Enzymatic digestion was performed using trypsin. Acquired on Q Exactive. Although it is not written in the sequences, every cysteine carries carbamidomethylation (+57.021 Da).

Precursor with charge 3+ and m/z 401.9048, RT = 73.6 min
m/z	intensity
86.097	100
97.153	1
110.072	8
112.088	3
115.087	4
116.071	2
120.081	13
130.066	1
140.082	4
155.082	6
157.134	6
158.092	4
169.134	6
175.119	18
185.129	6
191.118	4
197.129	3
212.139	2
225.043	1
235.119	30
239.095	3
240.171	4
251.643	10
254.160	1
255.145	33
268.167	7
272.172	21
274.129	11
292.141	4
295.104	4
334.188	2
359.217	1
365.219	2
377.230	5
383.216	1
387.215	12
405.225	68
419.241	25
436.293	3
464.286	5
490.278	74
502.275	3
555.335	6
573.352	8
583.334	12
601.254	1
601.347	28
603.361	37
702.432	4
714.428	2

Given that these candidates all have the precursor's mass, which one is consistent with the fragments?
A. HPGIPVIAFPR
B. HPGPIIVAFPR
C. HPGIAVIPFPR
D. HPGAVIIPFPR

A; HPGIPVIAFPR.

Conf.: 0.99
Peak assignments: 86.10 = Imm-L/I, 110.07 = Imm-H, 112.09 = Imm-R-NH3, 120.08 = Imm-F, 155.08 = int. PG, 157.13 = int. IA-CO, 158.09 = y1-NH3, 169.13 = int. PV-CO, 175.12 = y1, 185.13 = int. IA, 197.13 = int. PV, 235.12 = b2, 251.64 = b5++, 254.16 = y2-H2O, 255.15 = y2-NH3, 268.17 = int. PGI, 272.17 = y2, 274.13 = b3-H2O, 292.14 = b3, 365.22 = int. PGIP, 377.23 = a4, 387.22 = b4-H2O, 405.23 = b4, 419.24 = y3, 464.29 = int. PGIPV, 490.28 = y4, 502.28 = b5, 573.35 = a6, 583.33 = b6-H2O, 601.35 = b6, 603.36 = y5, 702.43 = y6, 714.43 = b7